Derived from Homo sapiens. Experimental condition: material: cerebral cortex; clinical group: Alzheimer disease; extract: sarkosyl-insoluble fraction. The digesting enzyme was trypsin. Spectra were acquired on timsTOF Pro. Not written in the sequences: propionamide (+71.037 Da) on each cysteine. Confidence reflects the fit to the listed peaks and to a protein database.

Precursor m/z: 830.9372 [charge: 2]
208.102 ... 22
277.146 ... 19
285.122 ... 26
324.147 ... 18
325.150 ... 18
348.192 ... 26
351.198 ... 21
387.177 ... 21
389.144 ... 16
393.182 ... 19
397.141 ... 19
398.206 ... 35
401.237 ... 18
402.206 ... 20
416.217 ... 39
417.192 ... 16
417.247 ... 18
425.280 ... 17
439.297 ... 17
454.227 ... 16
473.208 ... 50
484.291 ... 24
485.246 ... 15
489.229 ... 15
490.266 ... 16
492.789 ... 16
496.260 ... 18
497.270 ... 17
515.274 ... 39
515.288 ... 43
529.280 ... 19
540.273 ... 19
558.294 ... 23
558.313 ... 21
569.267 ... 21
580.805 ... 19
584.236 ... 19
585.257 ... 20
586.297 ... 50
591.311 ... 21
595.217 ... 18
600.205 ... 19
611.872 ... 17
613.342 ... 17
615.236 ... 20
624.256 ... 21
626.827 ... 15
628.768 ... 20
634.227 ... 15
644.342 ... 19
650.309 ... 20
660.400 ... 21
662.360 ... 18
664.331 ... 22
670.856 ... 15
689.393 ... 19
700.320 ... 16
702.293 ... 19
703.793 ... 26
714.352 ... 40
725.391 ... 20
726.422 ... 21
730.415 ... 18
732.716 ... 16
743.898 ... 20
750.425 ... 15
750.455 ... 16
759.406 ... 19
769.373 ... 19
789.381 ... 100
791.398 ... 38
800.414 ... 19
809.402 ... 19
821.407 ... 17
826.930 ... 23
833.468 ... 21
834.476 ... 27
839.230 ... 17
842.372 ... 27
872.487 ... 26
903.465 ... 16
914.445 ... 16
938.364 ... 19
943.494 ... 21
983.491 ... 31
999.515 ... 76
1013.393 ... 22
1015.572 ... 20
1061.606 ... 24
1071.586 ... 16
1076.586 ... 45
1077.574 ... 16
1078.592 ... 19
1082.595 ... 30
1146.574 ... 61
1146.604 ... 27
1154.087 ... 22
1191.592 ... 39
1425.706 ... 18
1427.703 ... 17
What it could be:
#1 NSTIVFPLPIDM[Oxidation]LQG (prob. 60%)
#2 NSTIVFPLP[Oxidation]IDMLQG (prob. 5%)
#3 anything else (prob. 35%)
Positional isomers that this scan does not fully resolve.
Annotation, taking the likeliest candidate:
* 285.12 = b_3-18
* 398.21 = b_4-18
* 416.22 = b_4
* 473.21 = internal PIDM[Oxidation]
* 497.27 = b_5-18
* 515.29 = b_5
* 644.34 = b_6-18
* 662.36 = b_6
* 714.35 = internal PIDM[Oxidation]LQ
* 759.41 = b_7
* 789.38 = y_7
* 872.49 = b_8
* 999.52 = y_9
* 1082.60 = y_10-64
* 1146.57 = y_10